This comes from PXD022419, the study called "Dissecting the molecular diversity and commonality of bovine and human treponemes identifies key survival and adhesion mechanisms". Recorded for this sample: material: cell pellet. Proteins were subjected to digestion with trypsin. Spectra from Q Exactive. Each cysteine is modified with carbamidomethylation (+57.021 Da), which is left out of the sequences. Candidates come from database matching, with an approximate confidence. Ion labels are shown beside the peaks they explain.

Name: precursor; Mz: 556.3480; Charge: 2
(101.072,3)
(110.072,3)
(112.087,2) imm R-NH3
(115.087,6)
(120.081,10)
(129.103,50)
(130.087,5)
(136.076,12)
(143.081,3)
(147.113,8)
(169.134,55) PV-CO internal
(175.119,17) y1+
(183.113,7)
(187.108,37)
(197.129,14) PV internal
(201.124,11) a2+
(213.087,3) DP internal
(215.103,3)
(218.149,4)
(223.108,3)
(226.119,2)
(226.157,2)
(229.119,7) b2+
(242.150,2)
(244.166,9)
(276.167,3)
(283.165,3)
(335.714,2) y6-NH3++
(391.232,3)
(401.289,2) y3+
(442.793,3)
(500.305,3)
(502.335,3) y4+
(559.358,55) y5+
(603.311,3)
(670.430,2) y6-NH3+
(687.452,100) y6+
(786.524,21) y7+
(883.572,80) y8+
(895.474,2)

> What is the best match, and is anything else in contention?
LDPVKGTLIR (confidence 0.99)

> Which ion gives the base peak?
Assignment for m/z 687.452: y6+, i.e. the last 6 residues (KGTLIR), charge 1+.